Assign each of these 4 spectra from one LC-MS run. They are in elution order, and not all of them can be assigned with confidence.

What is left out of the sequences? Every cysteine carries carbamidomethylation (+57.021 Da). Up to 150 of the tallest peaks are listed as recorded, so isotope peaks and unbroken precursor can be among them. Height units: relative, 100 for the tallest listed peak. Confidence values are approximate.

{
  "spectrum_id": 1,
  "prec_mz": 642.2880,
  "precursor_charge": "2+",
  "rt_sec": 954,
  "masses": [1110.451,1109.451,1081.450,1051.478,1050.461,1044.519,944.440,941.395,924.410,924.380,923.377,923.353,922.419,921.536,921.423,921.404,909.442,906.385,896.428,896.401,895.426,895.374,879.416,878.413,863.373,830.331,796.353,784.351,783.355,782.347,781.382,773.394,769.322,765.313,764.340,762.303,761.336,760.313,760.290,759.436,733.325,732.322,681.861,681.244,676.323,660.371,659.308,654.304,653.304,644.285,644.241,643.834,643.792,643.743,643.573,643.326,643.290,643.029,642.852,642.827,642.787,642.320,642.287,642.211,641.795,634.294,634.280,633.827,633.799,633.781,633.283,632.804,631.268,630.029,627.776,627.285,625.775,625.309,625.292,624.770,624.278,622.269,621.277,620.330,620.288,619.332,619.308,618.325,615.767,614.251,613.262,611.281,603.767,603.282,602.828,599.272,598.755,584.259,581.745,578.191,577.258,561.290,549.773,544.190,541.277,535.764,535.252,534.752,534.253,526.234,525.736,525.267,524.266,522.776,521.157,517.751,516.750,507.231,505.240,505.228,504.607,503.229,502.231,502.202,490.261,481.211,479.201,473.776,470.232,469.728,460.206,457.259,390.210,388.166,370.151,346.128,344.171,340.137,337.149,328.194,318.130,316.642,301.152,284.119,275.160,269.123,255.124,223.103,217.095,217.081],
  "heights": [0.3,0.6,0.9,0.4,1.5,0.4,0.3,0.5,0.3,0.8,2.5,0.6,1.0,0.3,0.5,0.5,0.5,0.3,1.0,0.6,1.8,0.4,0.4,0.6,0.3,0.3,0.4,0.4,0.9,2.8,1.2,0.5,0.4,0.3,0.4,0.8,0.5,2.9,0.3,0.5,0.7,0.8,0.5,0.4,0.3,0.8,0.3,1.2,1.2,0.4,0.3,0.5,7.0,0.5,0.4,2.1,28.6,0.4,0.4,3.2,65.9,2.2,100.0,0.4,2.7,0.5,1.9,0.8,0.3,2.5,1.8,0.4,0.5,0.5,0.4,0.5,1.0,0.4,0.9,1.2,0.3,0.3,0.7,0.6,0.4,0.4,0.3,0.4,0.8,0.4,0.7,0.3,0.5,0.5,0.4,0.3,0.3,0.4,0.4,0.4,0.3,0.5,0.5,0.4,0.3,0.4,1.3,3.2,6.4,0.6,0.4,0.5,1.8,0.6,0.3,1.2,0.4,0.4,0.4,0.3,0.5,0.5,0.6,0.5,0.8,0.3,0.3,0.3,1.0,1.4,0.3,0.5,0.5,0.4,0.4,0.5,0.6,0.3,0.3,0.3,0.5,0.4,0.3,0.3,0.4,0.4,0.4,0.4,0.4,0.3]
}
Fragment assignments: 524.27 is y3; 653.30 is y4; 782.35 is y5; 469.73 is y6(2+); 534.25 is y7(2+); 217.08 is b2; 346.13 is b3; 502.23 is b4; 631.27 is b5; 760.31 is b6; 923.38 is b7; 1109.45 is b8; 344.17 is y2-17; 507.23 is y3-17; 764.34 is y5-18; 765.31 is y5-17; 921.42 is y6-17; 1050.46 is y7-17; 525.74 is y7-17(2+); 613.26 is b5-18; 614.25 is b5-17; 318.13 is a3; 732.32 is a6; 633.28 is parent-18(2+); 633.78 is parent-17(2+); 642.29 is parent(2+); 470.23 is y6(2+)+i; 525.27 is y3+i; 534.75 is y7(2+)+i; 535.25 is y7(2+)+2i; 634.28 is parent-17(2+)+i; 642.79 is parent(2+)+i; 733.33 is a6+i; 783.36 is y5+i; 784.35 is y5+2i; 924.38 is b7+i; 1110.45 is b8+i
Suggested sequence: SQ[Deamidated]EREEYWR, 98%
Modifications: deamidation on Q2
Monoisotopic mass: 1282.5578 Da
Precursor neutral mass: 1282.561 Da

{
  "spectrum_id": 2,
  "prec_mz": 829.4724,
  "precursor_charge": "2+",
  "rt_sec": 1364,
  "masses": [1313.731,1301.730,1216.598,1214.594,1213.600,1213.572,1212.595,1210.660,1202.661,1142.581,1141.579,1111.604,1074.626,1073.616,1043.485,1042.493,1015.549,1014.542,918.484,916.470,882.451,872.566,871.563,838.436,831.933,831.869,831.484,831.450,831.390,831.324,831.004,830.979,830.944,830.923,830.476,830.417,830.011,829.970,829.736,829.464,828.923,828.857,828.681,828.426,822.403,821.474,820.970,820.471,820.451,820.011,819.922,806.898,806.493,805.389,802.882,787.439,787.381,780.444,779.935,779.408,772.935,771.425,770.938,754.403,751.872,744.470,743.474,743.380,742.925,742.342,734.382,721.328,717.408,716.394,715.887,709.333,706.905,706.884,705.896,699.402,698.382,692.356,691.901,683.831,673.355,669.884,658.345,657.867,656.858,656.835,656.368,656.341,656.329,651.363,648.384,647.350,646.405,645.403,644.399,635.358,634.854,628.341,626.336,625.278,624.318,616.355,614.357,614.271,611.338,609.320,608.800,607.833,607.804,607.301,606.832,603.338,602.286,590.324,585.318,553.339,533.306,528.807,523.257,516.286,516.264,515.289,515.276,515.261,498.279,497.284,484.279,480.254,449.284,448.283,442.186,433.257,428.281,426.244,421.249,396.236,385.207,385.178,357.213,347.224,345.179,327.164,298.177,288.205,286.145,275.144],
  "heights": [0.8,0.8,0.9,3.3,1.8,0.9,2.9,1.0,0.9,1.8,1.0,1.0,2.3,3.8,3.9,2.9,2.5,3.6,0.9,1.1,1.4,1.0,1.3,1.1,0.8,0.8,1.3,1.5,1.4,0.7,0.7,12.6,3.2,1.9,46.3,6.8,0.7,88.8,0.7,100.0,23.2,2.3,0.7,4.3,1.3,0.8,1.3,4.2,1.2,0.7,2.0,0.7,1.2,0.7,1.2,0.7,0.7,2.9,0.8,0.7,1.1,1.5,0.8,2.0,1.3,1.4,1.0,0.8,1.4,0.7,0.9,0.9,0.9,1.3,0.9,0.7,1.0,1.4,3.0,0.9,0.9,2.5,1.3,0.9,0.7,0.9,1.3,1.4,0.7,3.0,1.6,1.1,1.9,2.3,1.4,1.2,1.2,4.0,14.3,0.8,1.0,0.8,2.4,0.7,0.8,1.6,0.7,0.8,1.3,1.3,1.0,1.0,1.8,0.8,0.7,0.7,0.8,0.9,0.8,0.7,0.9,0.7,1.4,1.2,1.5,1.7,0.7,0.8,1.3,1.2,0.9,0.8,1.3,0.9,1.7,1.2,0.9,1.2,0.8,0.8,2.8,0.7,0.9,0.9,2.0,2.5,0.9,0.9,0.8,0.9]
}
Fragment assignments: 347.22 is y3; 448.28 is y4; 644.40 is y6; 743.47 is y7; 871.56 is y8; 1073.62 is y10; 1202.66 is y11; 1301.73 is y12; 651.36 is y12(2+); 715.89 is y13(2+); 779.94 is y14(2+); 357.21 is b3; 585.32 is b5; 787.38 is b7; 1014.54 is b9; 1111.60 is b10; 1210.66 is b11; 656.37 is b12(2+); 705.90 is b13(2+); 528.81 is y10-17(2+); 706.88 is y13-18(2+); 770.94 is y14-18(2+); 771.43 is y14-17(2+); 647.35 is b12-18(2+); 820.47 is parent-18(2+); 298.18 is internal PVT; 645.40 is y6+i; 646.41 is y6+2i; 716.39 is y13(2+)+i; 820.97 is parent-18(2+)+i; 821.47 is parent-18(2+)+2i; 872.57 is y8+i; 1015.55 is b9+i; 1074.63 is y10+i
Suggested sequence: VKEVESDKVPVTVTK, 75% or VKD[Methyl]VESDKVPVTVTK, 15%
Precursor neutral mass: 1656.930 Da

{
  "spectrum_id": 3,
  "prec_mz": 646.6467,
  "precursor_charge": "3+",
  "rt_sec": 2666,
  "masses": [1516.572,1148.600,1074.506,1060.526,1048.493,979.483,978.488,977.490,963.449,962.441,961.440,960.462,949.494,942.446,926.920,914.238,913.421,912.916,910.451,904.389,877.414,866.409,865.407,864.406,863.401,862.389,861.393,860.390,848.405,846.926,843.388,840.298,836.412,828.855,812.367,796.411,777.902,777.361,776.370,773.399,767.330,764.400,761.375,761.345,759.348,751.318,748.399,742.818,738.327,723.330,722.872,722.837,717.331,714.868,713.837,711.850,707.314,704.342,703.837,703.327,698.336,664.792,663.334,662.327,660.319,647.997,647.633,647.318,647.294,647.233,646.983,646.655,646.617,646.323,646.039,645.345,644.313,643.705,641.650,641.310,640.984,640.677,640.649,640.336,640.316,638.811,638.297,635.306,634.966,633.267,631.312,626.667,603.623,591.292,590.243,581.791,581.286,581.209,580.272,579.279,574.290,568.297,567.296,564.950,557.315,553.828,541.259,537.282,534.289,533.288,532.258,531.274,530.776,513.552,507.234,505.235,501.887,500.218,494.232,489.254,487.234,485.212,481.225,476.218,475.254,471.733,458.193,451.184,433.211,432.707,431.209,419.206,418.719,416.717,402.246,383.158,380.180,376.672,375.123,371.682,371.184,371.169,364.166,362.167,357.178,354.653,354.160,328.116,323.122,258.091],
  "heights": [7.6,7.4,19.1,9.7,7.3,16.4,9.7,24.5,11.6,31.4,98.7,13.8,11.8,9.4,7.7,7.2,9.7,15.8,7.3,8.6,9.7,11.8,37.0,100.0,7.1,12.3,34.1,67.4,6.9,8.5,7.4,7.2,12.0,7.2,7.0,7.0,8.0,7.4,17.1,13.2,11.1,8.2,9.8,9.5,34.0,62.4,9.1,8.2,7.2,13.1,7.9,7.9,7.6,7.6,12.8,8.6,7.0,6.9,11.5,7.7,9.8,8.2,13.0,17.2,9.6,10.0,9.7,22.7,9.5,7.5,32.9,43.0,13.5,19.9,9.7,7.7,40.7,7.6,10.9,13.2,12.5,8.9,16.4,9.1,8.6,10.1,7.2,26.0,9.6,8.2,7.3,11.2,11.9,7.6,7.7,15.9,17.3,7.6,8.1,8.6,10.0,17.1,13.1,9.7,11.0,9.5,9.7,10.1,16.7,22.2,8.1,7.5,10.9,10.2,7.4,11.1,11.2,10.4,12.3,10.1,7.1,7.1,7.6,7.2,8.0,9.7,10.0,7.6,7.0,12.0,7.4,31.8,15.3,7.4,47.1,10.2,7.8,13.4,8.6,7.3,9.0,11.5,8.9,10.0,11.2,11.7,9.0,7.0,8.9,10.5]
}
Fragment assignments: none
Suggested sequence: not identified
Precursor neutral mass: 1936.918 Da

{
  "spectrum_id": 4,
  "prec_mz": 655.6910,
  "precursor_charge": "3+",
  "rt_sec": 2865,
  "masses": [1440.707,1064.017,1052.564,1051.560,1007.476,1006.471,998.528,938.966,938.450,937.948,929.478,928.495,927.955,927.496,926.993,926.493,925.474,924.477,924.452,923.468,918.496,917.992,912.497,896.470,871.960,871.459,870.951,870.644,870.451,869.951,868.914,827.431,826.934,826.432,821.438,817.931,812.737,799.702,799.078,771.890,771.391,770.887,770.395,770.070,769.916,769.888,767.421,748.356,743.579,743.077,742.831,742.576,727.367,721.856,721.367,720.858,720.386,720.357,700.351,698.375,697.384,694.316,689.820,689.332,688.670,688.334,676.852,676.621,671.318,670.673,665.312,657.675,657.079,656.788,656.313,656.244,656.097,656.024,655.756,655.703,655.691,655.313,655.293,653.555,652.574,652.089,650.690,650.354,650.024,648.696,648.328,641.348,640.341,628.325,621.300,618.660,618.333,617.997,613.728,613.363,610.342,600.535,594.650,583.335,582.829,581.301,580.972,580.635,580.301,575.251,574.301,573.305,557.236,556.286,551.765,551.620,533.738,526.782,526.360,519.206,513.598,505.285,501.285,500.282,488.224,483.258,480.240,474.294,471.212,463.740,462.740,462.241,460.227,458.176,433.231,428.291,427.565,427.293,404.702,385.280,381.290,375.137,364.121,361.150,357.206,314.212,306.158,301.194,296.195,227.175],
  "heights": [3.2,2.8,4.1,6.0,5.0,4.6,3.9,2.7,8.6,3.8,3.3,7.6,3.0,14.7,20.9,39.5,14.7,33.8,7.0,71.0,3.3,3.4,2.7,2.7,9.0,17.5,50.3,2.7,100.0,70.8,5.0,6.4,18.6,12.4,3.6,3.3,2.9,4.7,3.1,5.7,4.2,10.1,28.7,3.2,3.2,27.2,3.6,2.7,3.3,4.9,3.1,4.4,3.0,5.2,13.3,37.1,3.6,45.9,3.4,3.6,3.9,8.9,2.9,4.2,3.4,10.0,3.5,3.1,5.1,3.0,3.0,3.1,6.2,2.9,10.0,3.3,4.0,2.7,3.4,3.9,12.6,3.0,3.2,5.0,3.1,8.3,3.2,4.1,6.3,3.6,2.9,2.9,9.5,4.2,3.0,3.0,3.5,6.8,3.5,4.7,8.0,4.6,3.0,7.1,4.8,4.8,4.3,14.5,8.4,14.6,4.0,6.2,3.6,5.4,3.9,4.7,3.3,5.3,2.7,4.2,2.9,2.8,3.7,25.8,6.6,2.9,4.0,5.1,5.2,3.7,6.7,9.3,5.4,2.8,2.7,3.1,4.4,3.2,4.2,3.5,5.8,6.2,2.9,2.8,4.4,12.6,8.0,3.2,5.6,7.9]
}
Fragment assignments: 610.34 is y5; 923.47 is y8; 462.24 is y8(2+); 1051.56 is y9; 582.83 is y10(2+); 640.34 is y11(2+); 720.36 is y12(2+); 769.89 is y13(2+); 826.43 is y14(2+); 314.21 is b3; 427.29 is b4; 526.36 is b5; 296.20 is b3-18; 655.69 is parent(3+); 462.74 is y8(2+)+i; 656.02 is parent(3+)+i; 720.86 is y12(2+)+i; 770.40 is y13(2+)+i; 826.93 is y14(2+)+i; 827.43 is y14(2+)+2i; 924.48 is y8+i; 925.47 is y8+2i; 1052.56 is y9+i
Suggested sequence: VITLVCDIKP[Oxidation]EAHINAR, 70% or other, 30%
Precursor neutral mass: 1964.051 Da

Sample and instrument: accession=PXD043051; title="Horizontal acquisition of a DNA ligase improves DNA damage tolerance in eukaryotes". The sample comes from Adineta vaga. Proteins were cut into peptides with trypsin. Data were collected on timsTOF Pro.